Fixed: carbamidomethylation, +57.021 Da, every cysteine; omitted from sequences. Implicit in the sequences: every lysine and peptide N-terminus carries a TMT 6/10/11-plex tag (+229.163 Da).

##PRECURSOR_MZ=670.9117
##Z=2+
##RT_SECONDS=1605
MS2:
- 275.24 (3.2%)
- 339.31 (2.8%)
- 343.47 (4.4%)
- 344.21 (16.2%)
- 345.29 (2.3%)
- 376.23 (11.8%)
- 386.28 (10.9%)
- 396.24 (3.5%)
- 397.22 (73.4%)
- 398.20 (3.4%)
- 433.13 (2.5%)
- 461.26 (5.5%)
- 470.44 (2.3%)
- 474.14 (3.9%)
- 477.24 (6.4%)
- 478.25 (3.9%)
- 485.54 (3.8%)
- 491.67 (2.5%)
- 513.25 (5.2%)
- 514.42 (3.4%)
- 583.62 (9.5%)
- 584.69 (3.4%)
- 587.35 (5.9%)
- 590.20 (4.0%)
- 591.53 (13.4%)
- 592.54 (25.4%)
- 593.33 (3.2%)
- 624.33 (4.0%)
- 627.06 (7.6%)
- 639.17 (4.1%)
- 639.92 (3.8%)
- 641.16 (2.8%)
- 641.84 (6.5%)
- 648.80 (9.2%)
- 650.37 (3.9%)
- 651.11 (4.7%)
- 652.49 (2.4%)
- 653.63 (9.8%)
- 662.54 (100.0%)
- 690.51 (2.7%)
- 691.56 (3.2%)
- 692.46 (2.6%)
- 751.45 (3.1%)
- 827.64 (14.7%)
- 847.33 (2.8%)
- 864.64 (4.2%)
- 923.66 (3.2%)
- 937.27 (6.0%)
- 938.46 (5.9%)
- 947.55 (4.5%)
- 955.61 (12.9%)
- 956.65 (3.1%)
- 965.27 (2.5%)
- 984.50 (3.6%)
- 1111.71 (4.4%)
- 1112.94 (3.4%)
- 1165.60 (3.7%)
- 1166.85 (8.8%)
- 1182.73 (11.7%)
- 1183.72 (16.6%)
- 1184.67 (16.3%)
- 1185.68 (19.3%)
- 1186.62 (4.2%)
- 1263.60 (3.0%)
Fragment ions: 376.23 y1 +K, 477.24 y2 +T, 591.53 y3 +N, 690.51 y4 +V, 827.64 y5 +H, 955.61 y6 +Q, 386.28 b1 +R, 864.64 b5, 947.55 b6-H2O, 956.65 y6 M+1
Sequence: RQHVNTK [0.98]
Chemical formula: C52[13C]8H103N17[15N]2O15; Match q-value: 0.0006; Protein match: Integrin alpha-6 (ITGA6, P23229); Residues whose order the peaks leave open: none

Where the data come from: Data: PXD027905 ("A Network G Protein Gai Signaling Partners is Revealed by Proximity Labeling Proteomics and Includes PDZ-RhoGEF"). Organism: Homo sapiens. The digesting enzyme was trypsin. The peptide ions were fragmented by CID; the mass spectrometer was Orbitrap Fusion. The fragment scans are low resolution (about ±0.5 m/z).